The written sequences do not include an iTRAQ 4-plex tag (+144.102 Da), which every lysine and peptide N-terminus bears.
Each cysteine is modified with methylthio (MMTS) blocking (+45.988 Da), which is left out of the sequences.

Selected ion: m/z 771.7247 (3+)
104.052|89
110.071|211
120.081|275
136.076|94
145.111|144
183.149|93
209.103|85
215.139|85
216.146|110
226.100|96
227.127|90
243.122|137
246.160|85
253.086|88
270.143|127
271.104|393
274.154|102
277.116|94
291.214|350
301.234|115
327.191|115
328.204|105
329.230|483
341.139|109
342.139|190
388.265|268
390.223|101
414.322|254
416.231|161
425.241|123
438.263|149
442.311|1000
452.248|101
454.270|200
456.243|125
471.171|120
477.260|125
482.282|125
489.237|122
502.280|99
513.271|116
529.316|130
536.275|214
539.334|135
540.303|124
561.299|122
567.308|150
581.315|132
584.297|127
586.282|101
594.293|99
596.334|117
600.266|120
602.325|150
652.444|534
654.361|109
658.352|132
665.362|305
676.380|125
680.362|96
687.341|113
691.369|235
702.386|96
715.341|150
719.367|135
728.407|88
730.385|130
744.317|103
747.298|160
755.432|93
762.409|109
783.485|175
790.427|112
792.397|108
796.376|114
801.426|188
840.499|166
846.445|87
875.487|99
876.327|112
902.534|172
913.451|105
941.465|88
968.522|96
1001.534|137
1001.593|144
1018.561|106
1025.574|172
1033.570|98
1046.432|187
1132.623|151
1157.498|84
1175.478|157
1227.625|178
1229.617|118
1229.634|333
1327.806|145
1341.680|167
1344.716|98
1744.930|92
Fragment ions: 271.104 [y2 +HD], 342.139 [y3 +A], 471.171 [y4 +E], 747.298 [y6 +FE], 876.327 [y7 +E], 1046.432 [y9 +GL], 1175.478 [y10 +E], 216.146 [b1 +A], 329.230 [b2 +L], 442.311 [b3 +L], 652.444 [b5 +PL], 783.485 [b6 +M], 840.499 [b7 +G], 1025.574 [b9 +QG], 301.234 [a2], 414.322 [a3], 104.052 [immonium M], 110.071 [immonium H], 120.081 [immonium F]
Assignment: ALLPLMGQGLEGLEFEEAHD
Match confidence: 99%
Calculated monoisotopic mass: 2312.1480 Da; Explained intensity: 32%; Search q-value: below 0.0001; Neutral mass: 2312.152 Da; Order taken from the database: P4-L5, Q8-G9, G12-L13, F15-E16, H19-D20

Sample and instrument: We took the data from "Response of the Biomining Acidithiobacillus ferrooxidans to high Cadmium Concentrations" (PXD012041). The sample under study is from Acidithiobacillus ferrooxidans ATCC 53993. Experimental condition: strain: ATCC 53993; material: cells; itraq mix: control (114), adapted to 100 mM CdSO4 (115), 60 min shock in 75 mM CdSO4 (116). The protein sample was treated with trypsin for digestion. Tandem mass spectra were obtained on TripleTOF 5600.